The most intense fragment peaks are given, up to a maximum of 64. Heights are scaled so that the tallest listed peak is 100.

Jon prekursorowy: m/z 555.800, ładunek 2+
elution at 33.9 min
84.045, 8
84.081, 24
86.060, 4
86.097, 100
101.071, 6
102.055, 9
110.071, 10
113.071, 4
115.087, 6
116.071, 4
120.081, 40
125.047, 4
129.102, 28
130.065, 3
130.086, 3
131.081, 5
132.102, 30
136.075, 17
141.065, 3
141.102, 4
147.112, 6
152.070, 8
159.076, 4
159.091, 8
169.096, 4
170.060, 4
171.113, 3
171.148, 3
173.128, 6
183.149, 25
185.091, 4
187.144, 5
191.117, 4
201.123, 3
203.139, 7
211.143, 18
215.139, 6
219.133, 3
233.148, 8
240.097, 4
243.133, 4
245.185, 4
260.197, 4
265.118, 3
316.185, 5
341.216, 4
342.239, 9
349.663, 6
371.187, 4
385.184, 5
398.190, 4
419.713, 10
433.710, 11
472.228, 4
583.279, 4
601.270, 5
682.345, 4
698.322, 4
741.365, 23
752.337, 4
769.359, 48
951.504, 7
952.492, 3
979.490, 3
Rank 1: WEREPAPLL
Assignment confidence: 99%
PTMs: none | Share of listed intensity explained: 46% | Bond coverage: 6 of 8 | Residues whose order the peaks leave open: W1-R3
Marked peaks: 86.10 immonium L/I, 769.36 b6, 132.10 y1, 741.37 a6, 433.71 b7^2, 102.06 immonium E, 342.24 y3, 159.09 immonium W, 84.05 immonium E-H2O, 951.50 a8, 349.66 b5^2, 385.18 b6^2, 601.27 b4, 752.34 b6-NH3, 698.32 b5, 245.19 y2, 472.23 b3, 979.49 b8

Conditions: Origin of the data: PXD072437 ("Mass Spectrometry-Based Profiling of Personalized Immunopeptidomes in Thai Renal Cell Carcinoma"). Taxon: Homo sapiens. The sample: material: kidney tumour tissue; clinical group: renal cell carcinoma; extract: HLA class I immunopeptides (W6/32 immunoprecipitation); fraction: 4. The peptides were not produced by a protease digestion step. These spectra were measured on Q Exactive HF.